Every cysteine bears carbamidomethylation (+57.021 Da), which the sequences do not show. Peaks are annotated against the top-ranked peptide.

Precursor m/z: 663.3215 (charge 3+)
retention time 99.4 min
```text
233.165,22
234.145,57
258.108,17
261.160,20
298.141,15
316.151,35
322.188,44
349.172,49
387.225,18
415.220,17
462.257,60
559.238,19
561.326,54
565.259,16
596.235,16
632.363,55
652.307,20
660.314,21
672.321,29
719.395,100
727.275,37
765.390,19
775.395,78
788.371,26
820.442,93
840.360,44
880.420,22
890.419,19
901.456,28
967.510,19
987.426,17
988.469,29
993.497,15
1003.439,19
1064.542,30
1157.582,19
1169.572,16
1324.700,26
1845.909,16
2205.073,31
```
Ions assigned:
234.145 → y(2)
349.172 → y(3)
462.257 → y(4)
561.326 → y(5)
632.363 → y(6)
719.395 → y(7)
820.442 → y(8)
967.510 → y(9)
1169.572 → y(11)
316.151 → b(3)
415.220 → b(4)
672.321 → b(6)
298.141 → b(3)-H2O
1003.439 → b(9)-H2O
387.225 → a(4)
258.108 → int(QE)
First choice: ISDVQEFDSFTSAVIDSK
Confidence: 99%
PTMs: none | Molecular formula: C87H134N20O33 | Explained intensity: 51% | Residues whose order the peaks leave open: I1-D3, Q5-E6, D8-S9, S17-K18

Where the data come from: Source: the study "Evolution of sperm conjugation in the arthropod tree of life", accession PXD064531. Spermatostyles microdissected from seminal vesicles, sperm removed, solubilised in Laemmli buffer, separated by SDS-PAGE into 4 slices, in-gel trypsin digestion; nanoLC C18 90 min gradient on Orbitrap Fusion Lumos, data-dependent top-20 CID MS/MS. Conditions of this sample: organism: Cuerna striata; material: spermatostyles (pooled from several males); extract: SDS-PAGE gel slice, in-gel tryptic digest; fraction: gel slice 3. The protease here was trypsin. Measured on Orbitrap Fusion Lumos.